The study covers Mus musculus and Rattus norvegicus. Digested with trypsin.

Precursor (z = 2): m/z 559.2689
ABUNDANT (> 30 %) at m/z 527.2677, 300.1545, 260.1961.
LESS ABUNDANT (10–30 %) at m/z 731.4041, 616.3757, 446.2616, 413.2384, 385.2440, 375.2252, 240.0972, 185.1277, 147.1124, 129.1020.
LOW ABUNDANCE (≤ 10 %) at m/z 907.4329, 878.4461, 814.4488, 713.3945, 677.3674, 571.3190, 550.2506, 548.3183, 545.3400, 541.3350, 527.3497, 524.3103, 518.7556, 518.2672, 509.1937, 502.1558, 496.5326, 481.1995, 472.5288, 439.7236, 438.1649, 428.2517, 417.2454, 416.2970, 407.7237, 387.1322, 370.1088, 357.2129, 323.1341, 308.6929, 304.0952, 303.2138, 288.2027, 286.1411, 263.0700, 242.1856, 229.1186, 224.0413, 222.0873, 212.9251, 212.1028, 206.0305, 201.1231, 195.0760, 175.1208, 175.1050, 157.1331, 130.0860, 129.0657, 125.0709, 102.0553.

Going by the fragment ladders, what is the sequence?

The precursor, m/z 559.2689 with charge state 2+, has neutral mass 1116.523 Da.

With water plus a proton (19.018) as the starting point, the y ladder from the C-terminus reads:
y1 147.1124: +128.0946 = K
y2 303.2138: +156.1014 = R
y3 416.2970: +113.0832 = L/I
y4 545.3400: +129.0430 = E
y5 616.3757: +71.0357 = A
y6 731.4041: +115.0284 = D
y7 878.4461: +147.0420 = M(+15.99)
What remains between the final y ion and the whole peptide (MH+)? 239.08 = a gap of unknown composition

The b series is read from the N-terminus and starts from a proton (1.007):
b(n) 240.0972: +239.0899 = a gap of unknown composition
b(n) 387.1322: +147.0350 = M(+15.99)
b(n) 502.1558: +115.0236 = D

Together the steps give [239.0899]M(ox)DAELRK, with each open stretch written as its mass. Each L may be isoleucine.

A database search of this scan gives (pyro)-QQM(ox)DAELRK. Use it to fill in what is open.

- (pyro)-QQ: calculated 239.091, observed 239.0899
Total: 1116.523 Da calculated, 1116.523 Da from the precursor.

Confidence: 99%
Matched peaks: 527.2677 [precursor-CH4SO 2+]; 147.1124 [y1]; 129.1020 [y1-H2O]; 616.3757 [y5]; 731.4041 [y6]; 240.0972 [b2]; 545.3400 [y4]; 416.2970 [y3]; 130.0860 [y1-NH3]; 439.7236 [y7 2+]; 502.1558 [b4]; 387.1322 [b3]; 407.7237 [y7-CH4SO 2+]; 212.1028 [a2]; 814.4488 [y7-CH4SO]; 438.1649 [b4-CH4SO]; 303.2138 [y2]; 222.0873 [b2-H2O]; 878.4461 [y7]; 323.1341 [b3-CH4SO]; 102.0553 [E immonium]; 907.4329 [b8-CH4SO]; 509.1937 [b5-CH4SO]; 308.6929 [y5 2+]; 370.1088 [b3-NH3]; 713.3945 [y6-H2O]